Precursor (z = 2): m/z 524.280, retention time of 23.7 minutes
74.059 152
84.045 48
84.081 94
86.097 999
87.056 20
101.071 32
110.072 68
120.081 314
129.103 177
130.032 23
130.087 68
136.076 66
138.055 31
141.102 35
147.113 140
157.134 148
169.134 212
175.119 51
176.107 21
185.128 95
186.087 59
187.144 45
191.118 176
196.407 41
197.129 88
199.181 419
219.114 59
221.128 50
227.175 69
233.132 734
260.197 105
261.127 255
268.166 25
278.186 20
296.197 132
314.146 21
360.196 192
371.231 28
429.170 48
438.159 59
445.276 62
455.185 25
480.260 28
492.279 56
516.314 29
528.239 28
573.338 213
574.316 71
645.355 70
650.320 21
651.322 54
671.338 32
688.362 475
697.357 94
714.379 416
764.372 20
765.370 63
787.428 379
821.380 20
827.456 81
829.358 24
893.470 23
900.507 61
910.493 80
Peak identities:
147.113 y1 +K
260.197 y2 +I
445.276 y4 +GQ
516.314 y5 +A
573.338 y6 +G
688.362 y7 +D
787.428 y8 +V
900.507 y9 +L
261.127 b2 +M(ox)L
360.196 b3 +V
129.103 y1-H2O
130.087 y1-NH3
371.231 y3-NH3
671.338 y7-NH3
197.129 b2-CH4SO
296.197 b3-CH4SO
233.132 a2
492.279 precursor-CH4SO²⁺
186.087 int. GQ
314.146 int. GAGQ
84.045 immonium Q-NH3
84.081 immonium K-NH3
86.097 immonium L/I
101.071 immonium Q
Ranking:
#1 M(ox)LVDGAGQIK - 99%
Calculated monoisotopic mass: 1046.5430 Da
Matched intensity: 57%
Bond coverage: 8 of 9
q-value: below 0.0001
From protein: T-complex protein 1 subunit zeta (SMACR_06051, A0A8S8ZLC5)
Location: 46-55
Measured neutral mass: 1046.545 Da
Order not shown by the fragments: G7-Q8

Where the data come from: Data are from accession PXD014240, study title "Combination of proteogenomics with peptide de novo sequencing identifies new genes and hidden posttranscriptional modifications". This sample is of Sordaria macrospora origin. Experimental condition: strain: R19027 (wild type); genotype: wild type; genome: PRJNA391581; material: mycelium; time: 7 days; medium: BMM liquid medium; method: trypsin digestion, pH 8. enzyme=trypsin.